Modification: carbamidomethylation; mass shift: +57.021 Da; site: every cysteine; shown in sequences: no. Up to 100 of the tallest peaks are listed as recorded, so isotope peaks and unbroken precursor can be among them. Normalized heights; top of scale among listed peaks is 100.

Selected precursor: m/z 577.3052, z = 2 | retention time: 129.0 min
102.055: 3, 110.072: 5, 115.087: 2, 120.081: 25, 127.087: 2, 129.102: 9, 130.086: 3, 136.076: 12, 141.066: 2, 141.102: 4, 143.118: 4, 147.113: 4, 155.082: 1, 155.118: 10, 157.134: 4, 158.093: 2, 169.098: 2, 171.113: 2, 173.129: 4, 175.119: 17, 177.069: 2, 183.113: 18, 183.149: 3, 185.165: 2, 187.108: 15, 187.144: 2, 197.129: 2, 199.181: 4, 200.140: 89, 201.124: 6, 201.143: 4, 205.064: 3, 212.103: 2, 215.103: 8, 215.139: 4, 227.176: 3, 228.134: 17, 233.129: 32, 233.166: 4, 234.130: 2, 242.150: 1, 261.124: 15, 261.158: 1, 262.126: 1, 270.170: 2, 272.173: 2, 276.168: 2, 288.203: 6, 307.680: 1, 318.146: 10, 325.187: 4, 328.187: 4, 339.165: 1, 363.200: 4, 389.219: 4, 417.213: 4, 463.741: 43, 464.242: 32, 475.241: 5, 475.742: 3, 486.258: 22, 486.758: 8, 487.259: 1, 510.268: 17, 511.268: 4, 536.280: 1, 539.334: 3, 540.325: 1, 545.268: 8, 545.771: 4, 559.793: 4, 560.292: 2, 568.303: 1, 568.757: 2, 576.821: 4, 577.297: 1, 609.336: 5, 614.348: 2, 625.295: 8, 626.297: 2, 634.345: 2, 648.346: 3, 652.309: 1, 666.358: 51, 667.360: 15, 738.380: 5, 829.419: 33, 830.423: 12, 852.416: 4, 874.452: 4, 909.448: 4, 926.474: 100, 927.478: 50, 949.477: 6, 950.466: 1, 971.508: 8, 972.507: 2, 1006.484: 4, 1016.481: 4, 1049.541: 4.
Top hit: NLPYGVFSTR, 99%
Modified residues: none
Molecular formula: C53H80N14O15
Calculated monoisotopic mass: 1152.5928 Da
Error: +2.7 ppm
Matched intensity: 69%
Protein: Fumarylacetoacetase (FAH, P16930)
Location: 16-25
Order not shown by the fragments: N1-L2
Fragment assignments:
175.119	y1 +R
276.168	y2 +T
363.200	y3 +S
510.268	y4 +F
609.336	y5 +V
666.358	y6 +G
829.419	y7 +Y
926.474	y8 +P
463.741	y8²⁺
228.134	b2 +NL
325.187	b3 +P
545.268	b5 +YG
158.093	y1-NH3
648.346	y6-H2O
909.448	y8-NH3
200.140	a2
568.303	precursor-H2O²⁺
233.129	internal-PY-CO
261.124	internal-PY
318.146	internal-PYG
417.213	internal-PYGV
120.081	immonium F
136.076	immonium Y
201.143	a2+i
234.130	internal-PY-CO+i
262.126	internal-PY+i
464.242	y8²⁺+i
511.268	y4+i
667.360	y6+i
830.423	y7+i
927.478	y8+i

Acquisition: The specimen is from Homo sapiens. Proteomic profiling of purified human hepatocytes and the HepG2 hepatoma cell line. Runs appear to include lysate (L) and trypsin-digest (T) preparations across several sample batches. Conditions of this sample: method: Q Exactive, LC-MS/MS. Fragmentation method: HCD.